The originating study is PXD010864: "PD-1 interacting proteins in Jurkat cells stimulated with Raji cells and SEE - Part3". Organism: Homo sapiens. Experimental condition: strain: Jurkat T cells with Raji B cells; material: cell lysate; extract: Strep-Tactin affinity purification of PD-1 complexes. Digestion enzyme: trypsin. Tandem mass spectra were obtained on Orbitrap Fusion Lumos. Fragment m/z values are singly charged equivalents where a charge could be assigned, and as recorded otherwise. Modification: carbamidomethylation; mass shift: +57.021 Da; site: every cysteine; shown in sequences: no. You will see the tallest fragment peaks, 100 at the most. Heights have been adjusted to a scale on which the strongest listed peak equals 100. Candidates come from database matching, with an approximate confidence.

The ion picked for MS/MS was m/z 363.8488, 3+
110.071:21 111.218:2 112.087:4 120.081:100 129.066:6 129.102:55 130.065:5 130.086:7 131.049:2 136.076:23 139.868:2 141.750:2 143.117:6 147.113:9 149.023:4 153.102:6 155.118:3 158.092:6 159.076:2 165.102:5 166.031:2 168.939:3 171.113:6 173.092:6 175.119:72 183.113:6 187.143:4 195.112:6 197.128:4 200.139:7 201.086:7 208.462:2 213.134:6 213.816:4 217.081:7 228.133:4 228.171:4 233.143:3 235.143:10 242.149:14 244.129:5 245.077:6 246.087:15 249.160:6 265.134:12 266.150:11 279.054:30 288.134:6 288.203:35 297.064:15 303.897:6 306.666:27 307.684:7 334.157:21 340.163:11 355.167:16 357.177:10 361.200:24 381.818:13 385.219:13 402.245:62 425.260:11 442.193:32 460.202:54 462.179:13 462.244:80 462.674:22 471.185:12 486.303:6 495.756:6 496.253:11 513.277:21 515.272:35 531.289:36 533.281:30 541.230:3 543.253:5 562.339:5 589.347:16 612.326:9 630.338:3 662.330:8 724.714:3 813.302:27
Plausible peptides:
#1 KDESPATWR (prob. 99%)
Chemical formula: C47H72N14O16
Calculated monoisotopic mass: 1088.5251 Da
Precursor mass error: -0.5 ppm
Intensity explained: 31%
Backbone bonds with an ion: 6 of 8
Protein match: Protein phosphatase 1 regulatory subunit 12A (PPP1R12A, O14974)
Location: 429-437
Taxon: Homo sapiens
Observed mass: 1088.525 Da
Order not fixed by the main ion series: K1-D2, E3-S4
Marked peaks: {"y3": 462.24, "y1": 175.12, "b4": 460.20, "y4-H2O": 515.27, "b4-H2O": 442.19, "y4": 533.28, "y5-H2O 2+": 306.67, "y2": 361.20, "internal SPAT": 357.18, "y5-H2O": 612.33, "y1-NH3": 158.09, "b2": 244.13, "immonium R-NH3": 112.09, "y5": 630.34}